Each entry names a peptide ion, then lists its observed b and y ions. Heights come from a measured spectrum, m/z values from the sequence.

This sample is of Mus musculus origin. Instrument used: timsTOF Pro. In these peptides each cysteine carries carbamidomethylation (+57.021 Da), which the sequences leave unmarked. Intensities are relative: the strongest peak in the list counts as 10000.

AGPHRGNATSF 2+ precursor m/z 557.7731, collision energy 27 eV
{354.166, 3479}(y3)  {519.279, 6304}(b5)  {596.267, 8911}(y6)  {690.343, 5869}(b7)  {752.369, 1087}(y7)  {761.380, 3479}(b8)
{862.428, 4021}(b9)  {889.427, 5000}(y8)  {949.460, 4456}(b10)  {986.480, 10000}(y9)

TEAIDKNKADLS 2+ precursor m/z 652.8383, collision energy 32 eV
{302.135, 10000}(b3)  {334.161, 2333}(y3)  {405.198, 1904}(y4)  {415.219, 2666}(b4)  {530.246, 4285}(b5)  {533.293, 428}(y5)
{647.336, 3809}(y6)  {658.341, 2047}(b6)  {772.384, 2715}(b7)  {775.431, 2428}(y7)  {890.458, 3142}(y8)  {900.479, 1952}(b8)
{971.516, 1857}(b9)  {1003.542, 2620}(y9)  {1074.579, 3142}(y10)  {1086.543, 524}(b10)

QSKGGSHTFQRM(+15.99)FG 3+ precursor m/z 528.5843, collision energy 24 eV
{392.191, 5835}(b8^2)  {465.725, 6665}(b9^2)  {526.244, 8613}(y4)  {620.780, 10000}(y11^2)  {654.303, 8335}(y5)  {681.323, 4583}(b12^2)
{682.327, 7222}(b7)  {684.828, 4028}(y12^2)  {801.371, 6113}(y6)  {902.419, 6807}(y7)

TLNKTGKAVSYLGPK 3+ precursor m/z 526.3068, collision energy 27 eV
{301.187, 3438}(y3)  {329.182, 2250}(b3)  {407.743, 3625}(b8^2)  {457.277, 3625}(b4)  {510.298, 4438}(y10^2)  {558.325, 4624}(b5)
{560.822, 6748}(y11^2)  {577.334, 5063}(y5)  {582.325, 4438}(b11^2)  {615.346, 3188}(b6)  {624.869, 4187}(y12^2)  {664.366, 3625}(y6)
{681.891, 10000}(y13^2)  {738.433, 4438}(y14^2)  {743.441, 3062}(b7)  {763.435, 6377}(y7)  {834.472, 3313}(y8)  {1019.588, 3562}(y10)

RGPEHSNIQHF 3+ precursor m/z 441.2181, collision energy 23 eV
{303.145, 6348}(y2)  {332.662, 9131}(b6^2)  {389.683, 9565}(b7^2)  {431.204, 3999}(y3)  {440.225, 3999}(b4)  {441.714, 6870}(y7^2)
{446.225, 4695}(b8^2)  {510.254, 10000}(b9^2)  {544.288, 3652}(y4)  {577.284, 4087}(b5)  {578.784, 3479}(b10^2)  {658.331, 9912}(y5)
{664.316, 2869}(b6)  {745.363, 6348}(y6)  {778.359, 5303}(b7)  {882.422, 2869}(y7)  {891.443, 9741}(b8)  {1019.502, 3826}(b9)

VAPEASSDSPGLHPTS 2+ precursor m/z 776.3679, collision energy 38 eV
{304.150, 8711}(y3)  {468.245, 2903}(b5)  {708.367, 7744}(y7)  {757.336, 6772}(b8)  {795.400, 8228}(y8)  {844.368, 5000}(b9)
{1084.491, 10000}(y11)

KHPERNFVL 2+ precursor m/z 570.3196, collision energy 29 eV
{363.214, 6113}(b3)  {648.358, 6021}(b5)  {648.383, 7036}(y5)  {762.401, 4722}(b6)  {777.425, 1852}(y6)  {874.478, 10000}(y7)
{909.469, 4353}(b7)  {1011.537, 1852}(y8)

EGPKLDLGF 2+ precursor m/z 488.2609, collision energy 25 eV
{525.303, 10000}(b5)  {564.303, 3872}(y5)  {640.330, 7822}(b6)  {692.398, 3547}(y6)  {753.414, 7417}(b7)  {789.451, 5000}(y7)
{810.436, 4919}(b8)  {846.472, 1936}(y8)

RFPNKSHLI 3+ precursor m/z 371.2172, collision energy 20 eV
{304.177, 5757}(b2)  {404.737, 10000}(y7^2)  {434.233, 9595}(b7^2)  {469.277, 6465}(y4)  {490.775, 3838}(b8^2)  {515.273, 8281}(b4)
{597.372, 6870}(y5)  {643.367, 6060}(b5)

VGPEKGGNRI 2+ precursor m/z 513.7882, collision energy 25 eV
{402.246, 4568}(y3)  {459.267, 1654}(y4)  {511.287, 5039}(b5)  {516.289, 8584}(y5)  {568.309, 3779}(b6)  {644.384, 10000}(y6)
{739.373, 1969}(b8)  {773.426, 5903}(y7)  {870.479, 3228}(y8)  {927.501, 7793}(y9)

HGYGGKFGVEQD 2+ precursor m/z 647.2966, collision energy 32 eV
{358.151, 10000}(b3)  {391.146, 4734}(y3)  {415.172, 3740}(b4)  {472.194, 5728}(b5)  {600.289, 5190}(b6)  {694.304, 1603}(y6)
{747.357, 3206}(b7)  {804.379, 4734}(b8)  {822.399, 3359}(y7)  {903.447, 1680}(b9)  {936.442, 3970}(y9)  {1032.490, 764}(b10)
{1099.505, 1985}(y10)

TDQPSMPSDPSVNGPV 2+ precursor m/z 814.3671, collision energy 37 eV
{386.203, 3611}(y4)  {442.193, 10000}(b4)  {529.225, 1945}(b5)  {572.304, 4722}(y6)  {660.266, 4260}(b6)  {669.357, 4353}(y7)
{757.319, 2871}(b7)  {959.378, 5464}(b9)  {968.468, 2871}(y10)

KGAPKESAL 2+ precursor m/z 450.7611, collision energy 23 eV
{354.214, 3530}(b4)  {482.309, 5527}(b5)  {547.309, 6353}(y5)  {644.361, 10000}(y6)  {698.383, 3293}(b7)  {715.398, 6943}(y7)
{769.420, 1059}(b8)  {772.420, 4470}(y8)